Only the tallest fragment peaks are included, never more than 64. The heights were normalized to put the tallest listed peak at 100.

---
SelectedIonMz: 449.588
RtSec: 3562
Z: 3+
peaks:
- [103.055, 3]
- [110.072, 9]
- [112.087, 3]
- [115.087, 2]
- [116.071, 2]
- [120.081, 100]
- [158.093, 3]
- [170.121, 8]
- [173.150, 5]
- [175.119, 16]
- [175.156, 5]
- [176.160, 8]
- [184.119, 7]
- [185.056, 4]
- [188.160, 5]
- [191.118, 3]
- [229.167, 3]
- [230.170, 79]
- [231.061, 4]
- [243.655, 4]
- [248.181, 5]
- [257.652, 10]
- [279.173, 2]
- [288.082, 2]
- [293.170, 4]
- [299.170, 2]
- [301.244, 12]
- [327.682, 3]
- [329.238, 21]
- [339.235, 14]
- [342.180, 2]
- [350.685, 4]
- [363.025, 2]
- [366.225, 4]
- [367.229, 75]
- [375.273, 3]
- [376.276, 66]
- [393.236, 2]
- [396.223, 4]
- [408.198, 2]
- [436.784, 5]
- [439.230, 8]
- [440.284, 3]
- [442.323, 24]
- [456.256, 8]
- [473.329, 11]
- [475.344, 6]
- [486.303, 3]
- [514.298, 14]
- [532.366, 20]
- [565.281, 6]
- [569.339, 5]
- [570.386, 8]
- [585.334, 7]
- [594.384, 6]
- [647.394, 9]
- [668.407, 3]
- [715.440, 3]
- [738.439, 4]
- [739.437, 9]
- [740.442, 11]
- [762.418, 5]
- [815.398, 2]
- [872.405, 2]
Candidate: [TMT6plex]-HFAN[Deamidated]DGVK[TMT6plex]
Confidence: 99%
Competing matches: none in contention
Modified residues: a TMT 6/10/11-plex tag on the N-terminus, deamidation on N4 and a TMT 6/10/11-plex tag on K8 | Chemical formula: C55[13C]8H97N13[15N]2O17 | Calculated monoisotopic mass: 1345.7396 Da | Explained intensity: 64% | Bond coverage: 7 of 7 | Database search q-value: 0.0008 | Organism: Canis lupus | Precursor neutral mass: 1345.742 Da | Order not fixed by the main ion series: none
Assignments: 110.072 is H immonium | 120.081 is F immonium | 184.119 is b1^2 | 230.170 is intact tag | 231.061 is int. N[Deamidated]D | 257.652 is b2^2 | 288.082 is int. N[Deamidated]DG | 293.170 is b3^2 | 339.235 is a1 | 350.685 is b4^2 | 367.229 is b1 | 376.276 is y1 | 408.198 is b5^2 | 475.344 is y2 | 486.303 is a2 | 514.298 is b2 | 532.366 is y3 | 585.334 is b3 | 647.394 is y4 | 762.418 is y5 | 872.405 is b6

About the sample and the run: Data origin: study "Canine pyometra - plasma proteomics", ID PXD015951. Organism of origin: Canis lupus familiaris. Experimental condition: material: blood plasma. Proteins were proteolysed with trypsin. The instrument in this experiment was Q Exactive Plus.